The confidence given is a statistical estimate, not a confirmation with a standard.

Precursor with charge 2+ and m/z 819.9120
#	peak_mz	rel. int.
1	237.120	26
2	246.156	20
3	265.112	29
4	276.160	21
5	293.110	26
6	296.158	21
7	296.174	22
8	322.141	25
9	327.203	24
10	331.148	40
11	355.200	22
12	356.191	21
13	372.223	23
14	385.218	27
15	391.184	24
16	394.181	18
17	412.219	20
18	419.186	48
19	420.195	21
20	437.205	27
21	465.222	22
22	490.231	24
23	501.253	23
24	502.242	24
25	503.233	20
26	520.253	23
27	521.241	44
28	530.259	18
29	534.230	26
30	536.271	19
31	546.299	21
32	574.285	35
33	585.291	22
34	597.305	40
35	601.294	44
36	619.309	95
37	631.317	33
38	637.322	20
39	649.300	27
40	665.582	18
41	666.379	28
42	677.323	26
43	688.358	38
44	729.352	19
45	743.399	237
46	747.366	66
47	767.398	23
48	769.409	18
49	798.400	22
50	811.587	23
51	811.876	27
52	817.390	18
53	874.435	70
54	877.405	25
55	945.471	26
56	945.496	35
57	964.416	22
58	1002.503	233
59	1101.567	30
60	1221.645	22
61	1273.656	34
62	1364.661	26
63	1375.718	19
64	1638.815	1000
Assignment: TYTATVGAMPVRDEK (0.99)
Modified residues: none | Calculated mass: 1637.8083 Da | Intensity explained: 62% | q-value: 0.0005 | Residues whose order the peaks leave open: T1-T3, P10-R12, E14-K15
Matched peaks: 276.160 y2, 391.184 y3, 743.399 y6, 874.435 y7, 945.471 y8, 1002.503 y9, 1101.567 y10, 1273.656 y12, 437.205 b4, 637.322 b6, 530.259 y4-17, 419.186 b4-18, 619.309 b6-18, 747.366 b8-18, 237.120 a2, 1638.815 parent

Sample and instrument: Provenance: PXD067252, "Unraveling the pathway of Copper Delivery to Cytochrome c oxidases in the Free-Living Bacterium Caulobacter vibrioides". Species: Caulobacter vibrioides NA1000. Sample details: strain: NA1000; material: whole cells. Digest: trypsin. These spectra were measured on timsTOF Pro.